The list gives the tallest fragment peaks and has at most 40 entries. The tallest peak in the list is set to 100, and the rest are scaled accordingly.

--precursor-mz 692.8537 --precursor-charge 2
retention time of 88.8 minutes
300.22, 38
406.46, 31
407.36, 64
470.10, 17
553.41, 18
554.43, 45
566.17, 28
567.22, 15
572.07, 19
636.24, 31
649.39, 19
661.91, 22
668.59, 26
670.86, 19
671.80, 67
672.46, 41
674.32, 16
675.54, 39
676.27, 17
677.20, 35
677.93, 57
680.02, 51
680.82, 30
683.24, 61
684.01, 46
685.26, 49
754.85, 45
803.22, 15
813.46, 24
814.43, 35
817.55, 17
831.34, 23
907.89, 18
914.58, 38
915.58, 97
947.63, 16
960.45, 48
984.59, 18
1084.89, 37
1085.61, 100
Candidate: LWGLTEMFPER(+6.02)
Reliability: firm
Alternative assignments: none found
Modifications: a heavy SILAC label on R11
Monoisotopic mass: 1383.6952 Da
Error: -1.7 ppm
Bonds covered: 7 of 10
Organism: Mus musculus
Order taken from the database: G3-L4, P9-R11
Peak assignments:
mz,ion
1085.61,y9
915.58,y7
407.36,y3
685.26,y5
554.43,y4
300.22,b2
814.43,y6
636.24,y10²⁺
813.46,b7-H2O
831.34,b7
553.41,b5-H2O
470.10,b4

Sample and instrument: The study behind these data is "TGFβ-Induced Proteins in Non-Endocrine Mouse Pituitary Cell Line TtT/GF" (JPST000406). Sample species: Mus musculus. The study asks which proteins are induced by TGFβ in the mouse pituitary cell line TtT/GF, which has folliculostellate and pericyte-like properties. SILAC was used: vehicle-treated cells in light medium were mixed with heavy-labelled cells treated with TGFβ or with the TGFβ receptor I inhibitor SB431542, in three experiments, with fractionated samples measured twice. The proteins underwent trypsin digestion. Measured on LTQ Orbitrap. Fragment m/z values are accurate only to about 0.5.